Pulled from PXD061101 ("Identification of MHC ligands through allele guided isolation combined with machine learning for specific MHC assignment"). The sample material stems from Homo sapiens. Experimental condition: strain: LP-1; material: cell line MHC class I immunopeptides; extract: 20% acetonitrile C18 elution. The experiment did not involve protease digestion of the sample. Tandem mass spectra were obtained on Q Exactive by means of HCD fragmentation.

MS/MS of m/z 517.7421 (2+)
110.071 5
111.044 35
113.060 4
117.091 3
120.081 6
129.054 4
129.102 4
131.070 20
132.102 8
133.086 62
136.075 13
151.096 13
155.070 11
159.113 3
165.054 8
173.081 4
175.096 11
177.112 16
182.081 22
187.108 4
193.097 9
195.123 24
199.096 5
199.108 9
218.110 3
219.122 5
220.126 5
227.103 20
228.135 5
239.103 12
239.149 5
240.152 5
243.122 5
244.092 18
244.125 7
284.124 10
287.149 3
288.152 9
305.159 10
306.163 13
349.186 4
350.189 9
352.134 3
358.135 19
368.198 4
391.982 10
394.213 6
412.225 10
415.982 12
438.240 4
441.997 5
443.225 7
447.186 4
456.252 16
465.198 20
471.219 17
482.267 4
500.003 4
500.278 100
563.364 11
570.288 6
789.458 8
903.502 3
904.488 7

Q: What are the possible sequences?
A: NENIVPEGY
Reliability: 99%

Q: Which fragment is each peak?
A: {"182.081": "y1", "465.198": "y4", "358.135": "b3", "244.092": "b2", "471.219": "b4", "136.075": "immonium Y", "239.103": "y2", "443.225": "a4", "570.288": "b5", "447.186": "y4-H2O"}

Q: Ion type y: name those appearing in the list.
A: y1, y2 and y4.

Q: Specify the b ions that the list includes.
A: b2, b3, b4 and b5.